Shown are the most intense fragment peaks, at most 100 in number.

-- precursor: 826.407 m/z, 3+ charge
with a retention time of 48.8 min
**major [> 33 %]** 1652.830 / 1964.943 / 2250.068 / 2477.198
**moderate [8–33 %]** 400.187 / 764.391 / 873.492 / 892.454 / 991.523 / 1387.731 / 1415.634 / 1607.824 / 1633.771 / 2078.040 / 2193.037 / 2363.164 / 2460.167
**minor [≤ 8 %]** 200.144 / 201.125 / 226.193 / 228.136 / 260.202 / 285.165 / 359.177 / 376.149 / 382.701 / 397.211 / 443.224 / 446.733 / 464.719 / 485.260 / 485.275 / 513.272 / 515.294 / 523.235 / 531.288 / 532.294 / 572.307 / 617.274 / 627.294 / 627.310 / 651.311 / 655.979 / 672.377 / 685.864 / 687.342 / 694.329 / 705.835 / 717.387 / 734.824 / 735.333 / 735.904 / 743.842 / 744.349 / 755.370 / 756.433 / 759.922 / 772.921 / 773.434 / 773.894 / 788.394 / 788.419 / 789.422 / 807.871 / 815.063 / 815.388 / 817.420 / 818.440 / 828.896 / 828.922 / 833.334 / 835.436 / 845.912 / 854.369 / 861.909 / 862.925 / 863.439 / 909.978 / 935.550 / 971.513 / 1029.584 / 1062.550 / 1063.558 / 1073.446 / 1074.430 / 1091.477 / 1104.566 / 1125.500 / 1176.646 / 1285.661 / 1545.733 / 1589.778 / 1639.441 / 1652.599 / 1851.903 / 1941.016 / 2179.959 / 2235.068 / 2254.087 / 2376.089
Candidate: NIGDINQDGYPDIAVGAPYDGKGK
Posterior probability: 0.99
Alternative assignments: none found
Modifications: none; Calculated mass: 2476.1870 Da; Explained intensity: 57%; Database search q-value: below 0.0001; From protein: Integrin alpha-6 (ITGA6, E1BFQ6); Location: 422-445; Order not fixed by the main ion series: G9-Y10, P11-I13, P18-K24
Ion assignments:
| m/z | ion |
|---|---|
| 228.136 | b2 |
| 376.149 | int YPD |
| 382.701 | y7^2 |
| 397.211 | int PDIA |
| 400.187 | b4 |
| 446.733 | y9^2 |
| 485.275 | a5 |
| 513.272 | b5 |
| 627.310 | b6 |
| 685.864 | y14-NH3^2 |
| 755.370 | b7 |
| 764.391 | y7 |
| 788.394 | y23^3 |
| 817.420 | y8-H2O |
| 835.436 | y8 |
| 861.909 | y17^2 |
| 892.454 | y9 |
| 991.523 | y10 |
| 1062.550 | y11 |
| 1063.558 | y11 isotope |
| 1073.446 | b10-NH3 |
| 1387.731 | y14 |
| 1415.634 | b13 |
| 1589.778 | y16-H2O |
| 1607.824 | y16 |
| 1964.943 | y19 |
| 2078.040 | y20 |
| 2193.037 | y21 |
| 2250.068 | y22 |
| 2363.164 | y23 |
| 2477.198 | precursor |

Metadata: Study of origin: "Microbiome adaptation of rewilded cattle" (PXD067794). Organism(s): Bos taurus. Sample details: material: feces; setting: rewilded free-ranging herd, forest and coastal foraging; extract: microbial cell protein, in-gel tryptic digest. The digestion used trypsin. The peptides were measured on timsTOF Pro.